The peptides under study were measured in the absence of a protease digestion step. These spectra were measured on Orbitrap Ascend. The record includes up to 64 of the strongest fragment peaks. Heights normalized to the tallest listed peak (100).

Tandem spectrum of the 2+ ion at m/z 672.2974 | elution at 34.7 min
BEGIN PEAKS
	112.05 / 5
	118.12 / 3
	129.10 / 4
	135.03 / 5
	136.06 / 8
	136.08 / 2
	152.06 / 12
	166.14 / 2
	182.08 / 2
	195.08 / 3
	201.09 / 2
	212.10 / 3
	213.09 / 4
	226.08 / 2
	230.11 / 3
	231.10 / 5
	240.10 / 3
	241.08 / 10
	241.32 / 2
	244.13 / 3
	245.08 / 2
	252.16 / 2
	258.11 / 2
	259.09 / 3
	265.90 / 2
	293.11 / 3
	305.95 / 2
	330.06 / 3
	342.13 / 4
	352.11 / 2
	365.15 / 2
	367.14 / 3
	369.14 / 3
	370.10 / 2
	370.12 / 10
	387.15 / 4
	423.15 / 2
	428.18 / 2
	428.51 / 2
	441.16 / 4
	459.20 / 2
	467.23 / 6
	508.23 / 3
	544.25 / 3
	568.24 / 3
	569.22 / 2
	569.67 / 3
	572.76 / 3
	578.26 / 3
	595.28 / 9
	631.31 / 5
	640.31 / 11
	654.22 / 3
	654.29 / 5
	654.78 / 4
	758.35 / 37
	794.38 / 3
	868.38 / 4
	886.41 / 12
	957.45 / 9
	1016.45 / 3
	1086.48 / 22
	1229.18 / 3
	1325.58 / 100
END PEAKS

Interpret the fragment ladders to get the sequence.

Precursor: m/z 672.2974; charge: 2+; neutral mass: 1342.580 Da.

y fragments, read from the C-terminus, starting with one water and one proton (19.018):
y1 182.08: +163.06 = Y
y3 467.23: +285.15 = a gap (could be E + R, or V + W, in either order)
y4 595.28: +128.05 = Q
y5 758.35: +163.07 = Y
y6 886.41: +128.06 = Q
y7 957.45: +71.04 = A
y8 1086.48: +129.03 = E
Remaining mass between the last y ion and MH+: 257.11 = a gap (could be A + W, or E + Q, in either order)

Starting from a proton (1.007), the b series reads from the N-terminus:
b2 258.11: +257.10 = a gap (could be A + W, or E + Q, in either order)
b3 387.15: +129.04 = E

Reading, N- to C-terminus: <257.10>EAQYQ<285.15>Y (unresolved stretches are given as masses).

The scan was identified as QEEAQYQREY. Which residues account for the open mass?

QE accounts for the 257.10 gap (calc. 257.101).
RE accounts for the 285.15 gap (calc. 285.144).
Whole peptide: calculated 1342.579 Da, measured 1342.580.

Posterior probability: 0.99
Peak identities:
* 758.35 = y5+
* 1086.48 = y8+
* 886.41 = y6+
* 241.08 = b2-NH3+
* 370.12 = b3-NH3+
* 957.45 = y7+
* 595.28 = y4+
* 467.23 = y3+
* 231.10 = int EE-CO
* 441.16 = b4-NH3+
* 387.15 = b3+
* 230.11 = a2+
* 240.10 = b2-H2O+
* 568.24 = b5-H2O+
* 1016.45 = b8-NH3+
* 508.23 = b8-H2O++
* 259.09 = int EE
* 572.76 = b9-H2O++
* 369.14 = b3-H2O+
* 578.26 = y4-NH3+
* 293.11 = y2-H2O+
* 136.08 = immonium Y
* 569.22 = b5-NH3+
* 258.11 = b2+
* 201.09 = int EA
* 182.08 = y1+